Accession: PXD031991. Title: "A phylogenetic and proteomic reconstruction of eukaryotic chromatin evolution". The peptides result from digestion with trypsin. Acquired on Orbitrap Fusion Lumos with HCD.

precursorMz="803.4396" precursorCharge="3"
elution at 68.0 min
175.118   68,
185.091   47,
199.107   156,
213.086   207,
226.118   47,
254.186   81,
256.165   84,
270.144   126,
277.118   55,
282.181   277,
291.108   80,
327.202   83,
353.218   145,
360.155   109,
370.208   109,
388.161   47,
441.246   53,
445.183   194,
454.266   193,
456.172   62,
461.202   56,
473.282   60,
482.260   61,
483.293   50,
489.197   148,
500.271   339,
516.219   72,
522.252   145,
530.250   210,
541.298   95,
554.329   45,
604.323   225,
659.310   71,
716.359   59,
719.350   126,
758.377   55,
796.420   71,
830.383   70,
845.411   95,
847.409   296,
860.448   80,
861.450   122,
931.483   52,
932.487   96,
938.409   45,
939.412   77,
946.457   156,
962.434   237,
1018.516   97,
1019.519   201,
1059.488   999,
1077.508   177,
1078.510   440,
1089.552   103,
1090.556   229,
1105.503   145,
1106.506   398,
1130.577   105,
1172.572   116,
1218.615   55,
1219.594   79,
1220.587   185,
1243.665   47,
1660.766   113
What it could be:
* LGTDLPAALEK(+56.03)LK(+56.03)TSVEGNSPR 35%
Observed mass: 2407.297 Da
Identified fragments:
- y1, 175.118
- y6, 659.310
- y7, 758.377
- y8, 845.411
- y9, 946.457
- y10, 1130.577
- y11, 1243.665
- b5, 500.271
- b5-H2O, 482.260